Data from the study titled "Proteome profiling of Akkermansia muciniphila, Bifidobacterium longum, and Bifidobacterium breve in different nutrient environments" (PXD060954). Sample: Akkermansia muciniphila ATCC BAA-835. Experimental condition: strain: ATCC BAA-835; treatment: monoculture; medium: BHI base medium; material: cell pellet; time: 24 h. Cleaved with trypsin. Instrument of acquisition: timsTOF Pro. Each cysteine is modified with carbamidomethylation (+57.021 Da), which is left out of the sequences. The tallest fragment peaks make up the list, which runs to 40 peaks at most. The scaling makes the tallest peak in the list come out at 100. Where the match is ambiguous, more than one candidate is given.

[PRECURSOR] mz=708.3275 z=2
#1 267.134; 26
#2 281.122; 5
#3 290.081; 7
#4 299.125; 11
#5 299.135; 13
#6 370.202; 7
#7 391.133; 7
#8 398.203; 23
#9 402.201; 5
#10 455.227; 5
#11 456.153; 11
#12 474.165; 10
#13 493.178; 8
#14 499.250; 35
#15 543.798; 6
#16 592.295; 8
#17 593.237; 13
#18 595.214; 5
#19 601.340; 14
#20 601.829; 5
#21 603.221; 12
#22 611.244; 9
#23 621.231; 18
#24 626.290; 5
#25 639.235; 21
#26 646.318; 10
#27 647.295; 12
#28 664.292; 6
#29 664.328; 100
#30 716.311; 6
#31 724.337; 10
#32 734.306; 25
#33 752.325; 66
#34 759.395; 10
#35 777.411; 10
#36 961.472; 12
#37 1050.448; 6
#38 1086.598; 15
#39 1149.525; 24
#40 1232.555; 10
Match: CETTFIPSNVTF (very strong, 99%)
Modifications: only the fixed ones; Molecular formula: C63H94N14O21S; Monoisotopic mass: 1414.6439 Da; Mass error: -2.4 ppm; Share of listed intensity explained: 73%; Bond coverage: 6 of 11; Protein: OsmC family protein (Amuc_1538, B2ULH2); Location: 18-29; Neutral mass: 1414.640 Da; Specificity: one end was not made by the enzyme
What each peak is:
664.33,y6
752.33,b6
499.25,int PSNVT
267.13,y2
734.31,b6-H2O
1149.53,b10
398.20,int PSNV
639.24,b5
621.23,b5-H2O
299.14,int PSN
647.30,y6-NH3
777.41,y7
646.32,y6-H2O
759.40,y7-H2O
1232.56,b11-H2O
474.17,b4-H2O
611.24,a5
290.08,b2
391.13,b3
1050.45,b9
281.12,int PSN-H2O